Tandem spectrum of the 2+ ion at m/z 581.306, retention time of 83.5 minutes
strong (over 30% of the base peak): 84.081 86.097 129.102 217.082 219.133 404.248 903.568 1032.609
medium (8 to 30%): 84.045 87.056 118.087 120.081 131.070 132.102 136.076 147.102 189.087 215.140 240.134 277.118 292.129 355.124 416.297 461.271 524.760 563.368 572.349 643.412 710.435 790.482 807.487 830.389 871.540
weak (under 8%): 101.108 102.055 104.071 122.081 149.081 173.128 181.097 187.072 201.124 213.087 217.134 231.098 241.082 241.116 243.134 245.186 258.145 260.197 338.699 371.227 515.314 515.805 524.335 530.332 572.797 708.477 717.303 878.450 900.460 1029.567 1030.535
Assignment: (-17.03)-QENPFFRKL
ID confidence: very high, 99%
Elemental formula: C55H80N14O14; Calculated monoisotopic mass: 1160.5978 Da; Cleavages seen: 7 of 8; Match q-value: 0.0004; Precursor neutral mass: 1160.597 Da
Marked peaks: 84.045 is a1 | 84.081 is K-NH3 immonium | 86.097 is L/I immonium | 87.056 is N immonium | 101.108 is K immonium | 102.055 is E immonium | 120.081 is F immonium | 132.102 is y1 | 213.087 is a2 | 241.082 is b2 | 260.197 is y2 | 355.124 is b3 | 404.248 is y6 2+ | 416.297 is y3 | 461.271 is y7 2+ | 563.368 is y4 | 572.797 is precursor-NH3 2+ | 710.435 is y5 | 807.487 is y6
Probably co-isolated: KEIFLRELI (2+), giving 245.186 is y2 | 258.145 is b2 | 371.227 is b3 | 530.332 is y4 | 643.412 is y5 | 790.482 is y6 | 903.568 is y7 | 1032.609 is y8

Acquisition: The sample derives from Homo sapiens. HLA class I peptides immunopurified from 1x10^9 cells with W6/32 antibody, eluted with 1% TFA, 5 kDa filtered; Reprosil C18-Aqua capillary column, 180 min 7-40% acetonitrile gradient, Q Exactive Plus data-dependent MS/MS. Recorded for this sample: strain: HMy2.C1R transfected with HLA-B*40:02; material: B lymphoblastoid cells; extract: HLA class I-bound peptides (W6/32 immunoaffinity, acid elution). Enzyme field: none; sample not digested. Dissociation method: HCD.